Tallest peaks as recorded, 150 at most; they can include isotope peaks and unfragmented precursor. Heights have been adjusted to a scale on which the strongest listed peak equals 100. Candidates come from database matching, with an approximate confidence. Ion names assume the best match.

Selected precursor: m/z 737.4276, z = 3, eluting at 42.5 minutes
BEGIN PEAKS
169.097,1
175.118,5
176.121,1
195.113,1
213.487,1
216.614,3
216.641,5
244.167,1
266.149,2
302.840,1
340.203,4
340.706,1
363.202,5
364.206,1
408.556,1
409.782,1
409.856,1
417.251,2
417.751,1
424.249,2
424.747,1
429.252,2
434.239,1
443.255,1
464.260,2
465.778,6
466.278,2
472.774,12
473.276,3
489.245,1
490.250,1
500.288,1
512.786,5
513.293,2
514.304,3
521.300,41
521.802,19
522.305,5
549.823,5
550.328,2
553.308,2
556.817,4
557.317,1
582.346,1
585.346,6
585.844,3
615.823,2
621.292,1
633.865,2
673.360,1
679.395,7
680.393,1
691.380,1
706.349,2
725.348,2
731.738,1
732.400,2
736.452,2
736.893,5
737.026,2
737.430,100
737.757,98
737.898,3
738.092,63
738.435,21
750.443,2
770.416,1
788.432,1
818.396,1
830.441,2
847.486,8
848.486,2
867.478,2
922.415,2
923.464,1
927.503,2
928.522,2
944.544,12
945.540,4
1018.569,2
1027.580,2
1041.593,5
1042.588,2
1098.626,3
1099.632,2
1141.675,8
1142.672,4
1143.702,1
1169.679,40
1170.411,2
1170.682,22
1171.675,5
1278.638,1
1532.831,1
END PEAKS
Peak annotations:
- 169.097: PA internal
- 175.118: y1
- 176.121: y1 M+1
- 195.113: PP internal
- 266.149: PPA internal
- 340.203: y6(2+)
- 340.706: y6(2+) M+1
- 363.202: PPPA internal
- 364.206: PPPA internal M+1
- 417.251: b9(2+)
- 417.751: b9(2+) M+1
- 424.249: y8(2+)
- 424.747: y8(2+) M+1
- 434.239: PPPAA internal
- 464.260: y9-NH3(2+)
- 465.778: b10(2+)
- 466.278: b10(2+) M+1
- 472.774: y9(2+)
- 473.276: y9(2+) M+1
- 512.786: y10-NH3(2+)
- 514.304: b11(2+)
- 521.300: y10(2+)
- 521.802: y10(2+) M+1
- 522.305: y10(2+) M+2
- 549.823: b12(2+)
- 550.328: b12(2+) M+1
- 556.817: y11(2+)
- 557.317: y11(2+) M+1
- 582.346: y5
- 585.346: b13(2+)
- 585.844: b13(2+) M+1
- 633.865: b14(2+)
- 679.395: y6
- 680.393: y6 M+1
- 737.430: precursor(3+)
- 750.443: y7
- 847.486: y8
- 848.486: y8 M+1
- 927.503: y9-NH3
- 944.544: y9
- 945.540: y9 M+1
- 1018.569: b22(2+)
- 1041.593: y10
- 1042.588: y10 M+1
- 1098.626: b12
- 1099.632: b12 M+1
- 1141.675: a13
- 1142.672: a13 M+1
- 1169.679: b13
- 1170.682: b13 M+1
- 1171.675: b13 M+2
Best hit: AAVGPARLPPPAAPPPAPPPGRR
Certainty: 99%
Modifications: none | Calculated monoisotopic mass: 2209.2596 Da | Bonds covered: 11 of 22 | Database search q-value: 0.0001 | Taxon: Mus musculus | Order not fixed by the main ion series: A1-P9, P19-R22

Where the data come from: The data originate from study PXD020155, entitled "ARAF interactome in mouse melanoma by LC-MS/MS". This one is from Mus musculus. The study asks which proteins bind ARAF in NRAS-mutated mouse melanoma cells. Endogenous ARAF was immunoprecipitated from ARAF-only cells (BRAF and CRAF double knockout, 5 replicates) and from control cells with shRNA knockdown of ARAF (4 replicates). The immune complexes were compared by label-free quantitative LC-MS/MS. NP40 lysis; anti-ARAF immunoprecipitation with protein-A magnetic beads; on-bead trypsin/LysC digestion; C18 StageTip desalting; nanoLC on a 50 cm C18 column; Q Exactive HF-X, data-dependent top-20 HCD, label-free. Sample details: strain: NRAS-mutated mouse melanoma cells; material: cultured melanoma cells; medium: HAM F-12 with 10% fetal bovine serum; extract: anti-ARAF immunoprecipitation, on-bead tryptic digest. Proteolytic enzyme: trypsin. For these measurements the instrument was Q Exactive HF-X and fragmentation was done by HCD.